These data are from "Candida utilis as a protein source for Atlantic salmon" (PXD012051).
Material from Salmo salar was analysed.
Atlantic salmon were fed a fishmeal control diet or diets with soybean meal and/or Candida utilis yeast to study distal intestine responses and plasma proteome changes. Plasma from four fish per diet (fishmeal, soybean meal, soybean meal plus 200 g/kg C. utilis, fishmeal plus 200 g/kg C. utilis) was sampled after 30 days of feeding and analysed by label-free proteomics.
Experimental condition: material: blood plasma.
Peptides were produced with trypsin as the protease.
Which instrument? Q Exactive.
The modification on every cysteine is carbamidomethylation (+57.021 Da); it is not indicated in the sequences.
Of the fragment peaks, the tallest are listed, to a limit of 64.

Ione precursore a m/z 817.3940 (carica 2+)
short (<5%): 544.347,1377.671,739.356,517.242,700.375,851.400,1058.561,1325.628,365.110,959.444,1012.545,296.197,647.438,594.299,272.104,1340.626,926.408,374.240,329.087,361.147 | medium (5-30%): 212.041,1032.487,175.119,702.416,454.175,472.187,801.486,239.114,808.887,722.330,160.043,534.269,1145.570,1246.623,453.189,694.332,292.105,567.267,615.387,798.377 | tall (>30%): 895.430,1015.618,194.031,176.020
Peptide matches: {"QQMTLHPYTPFDR": 0.99}
Chemical formula: C73H108N20O21S | Monoisotopic mass: 1632.7719 Da | Precursor error: +1.0 ppm | Share of listed intensity explained: 44% | Bonds covered: 8 of 12 | Protein: Venom factor isoform X1 (LOC106592053, A0ABM3DZ83) | Protein positions: 476-488 | Observed mass: 1632.773 Da | Order taken from the database: Y8-T9, P10-D12
Peak assignments: 895.430 -> y7; 1032.487 -> y8; 175.119 -> y1; 472.187 -> b4-NH3; 239.114 -> b2-H2O; 808.887 -> p-NH3 2+; 722.330 -> b6-NH3; 534.269 -> y4; 1145.570 -> y9; 1246.623 -> y10; 798.377 -> y6; 1377.671 -> y11; 739.356 -> b6; 517.242 -> y4-NH3